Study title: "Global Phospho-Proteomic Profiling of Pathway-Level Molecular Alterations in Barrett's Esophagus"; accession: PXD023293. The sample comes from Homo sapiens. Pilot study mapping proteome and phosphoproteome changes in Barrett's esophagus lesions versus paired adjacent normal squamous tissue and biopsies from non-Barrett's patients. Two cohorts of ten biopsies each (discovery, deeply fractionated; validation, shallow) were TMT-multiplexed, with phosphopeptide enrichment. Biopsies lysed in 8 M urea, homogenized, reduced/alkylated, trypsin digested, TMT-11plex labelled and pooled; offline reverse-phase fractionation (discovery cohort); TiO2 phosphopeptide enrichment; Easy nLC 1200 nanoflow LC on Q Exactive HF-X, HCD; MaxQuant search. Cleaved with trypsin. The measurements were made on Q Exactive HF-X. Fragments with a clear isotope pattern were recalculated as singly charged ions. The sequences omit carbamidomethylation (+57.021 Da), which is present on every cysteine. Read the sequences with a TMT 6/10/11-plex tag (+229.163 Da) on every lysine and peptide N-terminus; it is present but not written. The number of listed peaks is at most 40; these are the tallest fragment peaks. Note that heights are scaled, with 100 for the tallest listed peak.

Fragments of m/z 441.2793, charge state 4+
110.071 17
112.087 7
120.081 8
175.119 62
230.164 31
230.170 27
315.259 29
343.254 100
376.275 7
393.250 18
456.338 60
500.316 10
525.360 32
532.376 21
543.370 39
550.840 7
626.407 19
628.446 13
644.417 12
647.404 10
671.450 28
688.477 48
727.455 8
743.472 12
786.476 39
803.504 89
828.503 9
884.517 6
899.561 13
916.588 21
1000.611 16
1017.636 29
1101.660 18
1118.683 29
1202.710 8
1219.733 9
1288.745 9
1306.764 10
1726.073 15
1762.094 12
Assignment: IISTTTLN[Deamidated]KRR
Certainty: very strong
Lower-ranked matches: none found
Mods: deamidation on N8
Chemical formula: C71[13C]8H142N20[15N]2O22
Error: +0.2 ppm
Bond coverage: 9 of 10
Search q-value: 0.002
Observed mass: 1761.088 Da
Order taken from the database: K9-R10
Fragment assignments: 112.087 is imm. R-NH3; 175.119 is y1; 230.164 is y3 3+; 230.170 is whole tag; 315.259 is a1; 343.254 is b1; 456.338 is b2; 500.316 is y6-H2O 2+; 525.360 is b3-H2O; 543.370 is b3; 550.840 is y7-H2O 2+; 626.407 is b4-H2O; 644.417 is b4; 671.450 is y3-NH3; 688.477 is y3; 727.455 is b5-H2O; 786.476 is y4-NH3; 803.504 is y4; 828.503 is b6-H2O; 899.561 is y5-NH3; 916.588 is y5; 1000.611 is y6-NH3; 1017.636 is y6; 1101.660 is y7-NH3; 1118.683 is y7; 1202.710 is y8-NH3; 1219.733 is y8; 1288.745 is y9-H2O; 1306.764 is y9; 1762.094 is parent